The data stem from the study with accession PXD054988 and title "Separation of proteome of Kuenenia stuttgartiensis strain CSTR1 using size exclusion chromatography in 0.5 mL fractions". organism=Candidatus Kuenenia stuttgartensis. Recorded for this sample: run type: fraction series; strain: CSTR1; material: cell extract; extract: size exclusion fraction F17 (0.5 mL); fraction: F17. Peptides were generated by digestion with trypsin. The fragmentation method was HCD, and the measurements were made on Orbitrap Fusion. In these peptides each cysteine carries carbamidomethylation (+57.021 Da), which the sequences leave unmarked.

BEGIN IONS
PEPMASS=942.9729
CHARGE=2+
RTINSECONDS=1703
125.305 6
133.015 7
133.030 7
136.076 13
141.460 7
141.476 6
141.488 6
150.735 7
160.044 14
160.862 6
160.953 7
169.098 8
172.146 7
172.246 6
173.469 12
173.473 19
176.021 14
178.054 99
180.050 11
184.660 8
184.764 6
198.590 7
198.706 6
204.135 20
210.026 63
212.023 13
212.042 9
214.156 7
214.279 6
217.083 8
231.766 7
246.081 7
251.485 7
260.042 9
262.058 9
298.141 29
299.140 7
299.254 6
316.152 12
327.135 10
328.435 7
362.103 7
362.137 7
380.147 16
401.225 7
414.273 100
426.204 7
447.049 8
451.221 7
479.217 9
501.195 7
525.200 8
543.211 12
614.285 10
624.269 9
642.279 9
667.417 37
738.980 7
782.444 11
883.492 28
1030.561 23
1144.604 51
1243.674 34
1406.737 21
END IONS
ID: VSEYYVNFTDGPVPLGK
Estimated probability: 0.99
Other contenders: none close
Modified residues: none; Monoisotopic mass: 1883.9305 Da; Precursor error: +0.4 ppm; Order not shown by the fragments: V1-E3, G11-V13, P14-L15, G16-K17
Explained peaks: 136.076: imm(Y), 169.098: b2-H2O, 204.135: y2, 217.083: internal SE, 298.141: b3-H2O, 299.140: internal YY-CO, 316.152: b3, 327.135: internal YY, 362.137: internal SEY-H2O, 380.147: internal SEY, 414.273: y4, 426.204: internal YYV, 451.221: a4, 479.217: b4, 543.211: internal SEYY, 614.285: a5, 624.269: b5-H2O, 642.279: b5, 667.417: y7, 782.444: y8, 883.492: y9, 1030.561: y10, 1144.604: y11, 1243.674: y12, 1406.737: y13